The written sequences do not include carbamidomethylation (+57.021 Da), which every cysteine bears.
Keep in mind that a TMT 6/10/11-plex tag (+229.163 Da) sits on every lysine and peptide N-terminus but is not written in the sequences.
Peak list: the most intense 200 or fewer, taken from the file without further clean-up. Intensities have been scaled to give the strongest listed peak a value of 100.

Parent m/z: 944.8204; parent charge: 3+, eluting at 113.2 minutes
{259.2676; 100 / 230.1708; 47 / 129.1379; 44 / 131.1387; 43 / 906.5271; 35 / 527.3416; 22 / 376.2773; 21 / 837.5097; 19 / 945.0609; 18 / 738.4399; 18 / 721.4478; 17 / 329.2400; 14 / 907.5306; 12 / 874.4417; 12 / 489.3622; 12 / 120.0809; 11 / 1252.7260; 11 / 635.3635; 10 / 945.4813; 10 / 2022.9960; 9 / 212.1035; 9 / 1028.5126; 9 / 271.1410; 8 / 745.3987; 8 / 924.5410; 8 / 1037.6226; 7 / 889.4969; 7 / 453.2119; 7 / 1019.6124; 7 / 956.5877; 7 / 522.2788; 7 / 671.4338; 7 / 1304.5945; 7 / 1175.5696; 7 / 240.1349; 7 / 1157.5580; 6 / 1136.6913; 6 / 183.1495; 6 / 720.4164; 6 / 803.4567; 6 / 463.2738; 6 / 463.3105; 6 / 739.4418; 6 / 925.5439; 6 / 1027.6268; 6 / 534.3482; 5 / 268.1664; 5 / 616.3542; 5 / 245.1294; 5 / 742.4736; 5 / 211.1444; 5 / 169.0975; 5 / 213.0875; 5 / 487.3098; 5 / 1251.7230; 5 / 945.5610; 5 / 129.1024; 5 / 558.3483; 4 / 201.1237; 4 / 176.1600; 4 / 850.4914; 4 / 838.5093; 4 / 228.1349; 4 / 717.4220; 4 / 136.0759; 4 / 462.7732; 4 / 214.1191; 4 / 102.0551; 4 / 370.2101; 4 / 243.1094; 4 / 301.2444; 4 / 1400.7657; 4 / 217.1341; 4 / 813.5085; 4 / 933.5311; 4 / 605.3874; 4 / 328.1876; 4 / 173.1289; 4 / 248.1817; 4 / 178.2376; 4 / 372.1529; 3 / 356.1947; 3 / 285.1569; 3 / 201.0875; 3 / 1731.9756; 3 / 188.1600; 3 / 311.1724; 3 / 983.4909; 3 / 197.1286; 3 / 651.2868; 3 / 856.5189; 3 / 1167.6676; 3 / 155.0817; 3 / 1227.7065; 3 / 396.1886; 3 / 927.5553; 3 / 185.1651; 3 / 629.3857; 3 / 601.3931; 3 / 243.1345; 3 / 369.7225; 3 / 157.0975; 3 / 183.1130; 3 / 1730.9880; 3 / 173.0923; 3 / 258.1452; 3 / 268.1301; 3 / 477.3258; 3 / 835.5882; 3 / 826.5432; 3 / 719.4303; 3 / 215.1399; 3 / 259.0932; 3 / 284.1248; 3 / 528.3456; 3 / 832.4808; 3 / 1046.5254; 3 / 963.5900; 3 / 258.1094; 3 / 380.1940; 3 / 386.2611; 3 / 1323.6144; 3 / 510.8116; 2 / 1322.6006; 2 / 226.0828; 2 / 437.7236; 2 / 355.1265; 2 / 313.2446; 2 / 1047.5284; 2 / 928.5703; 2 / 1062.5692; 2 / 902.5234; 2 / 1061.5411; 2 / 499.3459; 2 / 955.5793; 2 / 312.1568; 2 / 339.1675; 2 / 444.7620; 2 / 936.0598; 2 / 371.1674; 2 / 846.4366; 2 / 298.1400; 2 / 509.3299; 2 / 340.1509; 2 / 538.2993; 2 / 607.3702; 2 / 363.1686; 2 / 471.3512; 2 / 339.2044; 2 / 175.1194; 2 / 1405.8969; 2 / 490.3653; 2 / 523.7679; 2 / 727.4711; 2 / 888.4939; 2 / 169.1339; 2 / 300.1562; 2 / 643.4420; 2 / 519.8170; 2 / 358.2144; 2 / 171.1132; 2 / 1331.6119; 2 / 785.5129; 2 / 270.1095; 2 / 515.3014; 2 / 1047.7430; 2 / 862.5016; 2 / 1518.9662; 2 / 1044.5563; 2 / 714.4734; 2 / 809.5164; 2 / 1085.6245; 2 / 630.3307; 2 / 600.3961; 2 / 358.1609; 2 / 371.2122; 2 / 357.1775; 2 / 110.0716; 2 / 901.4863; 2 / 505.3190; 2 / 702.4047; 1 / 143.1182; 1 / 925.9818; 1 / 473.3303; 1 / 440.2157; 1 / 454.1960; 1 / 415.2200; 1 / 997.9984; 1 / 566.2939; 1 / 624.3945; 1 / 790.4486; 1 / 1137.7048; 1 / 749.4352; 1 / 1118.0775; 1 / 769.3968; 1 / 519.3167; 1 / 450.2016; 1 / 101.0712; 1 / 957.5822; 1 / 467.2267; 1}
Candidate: GISEEEATEM[Oxidation]IVMGFIEPFTK
Chance of being right: 0.70
Close rivals: GISEEEATEMIVM[Oxidation]GFIEPFTK, probability 0.30
Protein match: Iron-sulfur cluster assembly protein SufB (sufB, O32162)
Position in protein: 422-442
Fragment assignments (first sequence):
m/z 230.1708: tag ion
m/z 129.1379: tag reporter
m/z 131.1387: tag reporter
m/z 376.2773: y1
m/z 721.4478: y4
m/z 874.4417: b6
m/z 120.0809: immonium F
m/z 1028.5126: b8-H2O
m/z 745.3987: b5
m/z 1304.5945: b10-H2O
m/z 1175.5696: b9
m/z 1157.5580: b9-H2O
m/z 616.3542: b4
m/z 487.3098: b3
m/z 850.4914: y5
m/z 102.0551: immonium E
m/z 1167.6676: y8
m/z 477.3258: y2
m/z 832.4808: y5-H2O
m/z 1046.5254: b8
m/z 1323.6144: b10 isotope
m/z 1322.6006: b10
m/z 1047.5284: b8 isotope
m/z 607.3702: y3-NH3
m/z 624.3945: y3

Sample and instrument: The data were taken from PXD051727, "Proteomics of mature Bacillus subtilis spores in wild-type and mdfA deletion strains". The sample was taken from Bacillus subtilis PY79. Sample details: strain: PY79; material: mature spores; extract: high pH reversed-phase peptide fraction; fraction: 4. Peptides were produced with trypsin as the protease. MS instrument: Orbitrap Fusion.